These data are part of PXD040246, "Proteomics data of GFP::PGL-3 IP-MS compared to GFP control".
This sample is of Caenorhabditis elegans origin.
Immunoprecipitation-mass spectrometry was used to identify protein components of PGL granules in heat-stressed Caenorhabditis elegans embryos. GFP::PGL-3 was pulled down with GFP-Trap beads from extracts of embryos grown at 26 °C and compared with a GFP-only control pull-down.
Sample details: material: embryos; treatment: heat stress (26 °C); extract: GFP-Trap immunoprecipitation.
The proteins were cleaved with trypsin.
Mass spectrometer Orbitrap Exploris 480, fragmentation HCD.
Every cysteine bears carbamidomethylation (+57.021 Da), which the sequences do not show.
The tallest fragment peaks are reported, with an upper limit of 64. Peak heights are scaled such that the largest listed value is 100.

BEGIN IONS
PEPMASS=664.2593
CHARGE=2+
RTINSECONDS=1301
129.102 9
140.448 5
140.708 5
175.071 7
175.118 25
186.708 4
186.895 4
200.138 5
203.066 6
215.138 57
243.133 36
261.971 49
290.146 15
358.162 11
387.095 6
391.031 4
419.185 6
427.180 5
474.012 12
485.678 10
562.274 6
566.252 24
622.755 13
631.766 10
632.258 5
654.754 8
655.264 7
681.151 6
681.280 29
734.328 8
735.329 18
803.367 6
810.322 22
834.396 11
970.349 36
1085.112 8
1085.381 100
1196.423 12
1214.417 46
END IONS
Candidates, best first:
- IEDCEDFEDR (prob. 0.99)
Chemical formula: C53H78N14O24S
Calculated mass: 1326.5034 Da
Precursor mass error: +0.5 ppm
Bonds covered: 9 of 9
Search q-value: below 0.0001
Taxon: Caenorhabditis elegans
Precursor neutral mass: 1326.504 Da
Fragment annotation:
175.118 → y1
215.138 → a2
243.133 → b2
290.146 → y2
358.162 → b3
419.185 → y3
485.678 → y7²⁺
566.252 → y4
681.280 → y5
810.322 → y6
970.349 → y7
1085.381 → y8
1214.417 → y9